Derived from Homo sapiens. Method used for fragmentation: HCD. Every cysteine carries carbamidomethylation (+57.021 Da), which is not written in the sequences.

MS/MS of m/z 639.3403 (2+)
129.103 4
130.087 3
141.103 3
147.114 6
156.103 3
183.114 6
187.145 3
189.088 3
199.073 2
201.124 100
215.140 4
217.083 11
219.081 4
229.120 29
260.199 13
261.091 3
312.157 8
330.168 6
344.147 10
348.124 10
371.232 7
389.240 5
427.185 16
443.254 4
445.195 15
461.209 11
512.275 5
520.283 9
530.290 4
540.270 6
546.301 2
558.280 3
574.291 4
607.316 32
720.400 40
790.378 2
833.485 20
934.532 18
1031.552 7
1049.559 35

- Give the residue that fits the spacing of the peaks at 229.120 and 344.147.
  With a residue mass of 115.027, aspartate (D) matches the gap of 115.027.

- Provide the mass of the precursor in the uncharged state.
  Applying (m/z − 1.00728) × 2 yields 1276.666 Da.

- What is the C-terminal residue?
  That is lysine (K).

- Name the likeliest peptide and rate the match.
  DLDTLLSMEIK (confidence 0.99)

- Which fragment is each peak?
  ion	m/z
y(1)-H2O	129.103
y(1)-NH3	130.087
y(1)	147.114
int(TL-CO)	187.145
int(DT-CO)	189.088
int(DT-H2O)	199.073
a(2)	201.124
int(TL)	215.140
int(DT)	217.083
int(SM)	219.081
b(2)	229.120
y(2)	260.199
int(ME)	261.091
int(LDT-H2O)	312.157
int(LDT)	330.168
b(3)	344.147
int(SME)	348.124
y(3)-H2O	371.232
y(3)	389.240
b(4)-H2O	427.185
int(LDTL)	443.254
b(4)	445.195
int(LSME)	461.209
y(4)	520.283
b(5)-H2O	540.270
b(5)	558.280
y(5)	607.316
y(6)	720.400
y(7)	833.485
y(8)	934.532
y(9)-H2O	1031.552
y(9)	1049.559

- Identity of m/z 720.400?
  m/z 720.400: y(6), the last 6 residues (LSMEIK), charge 1+.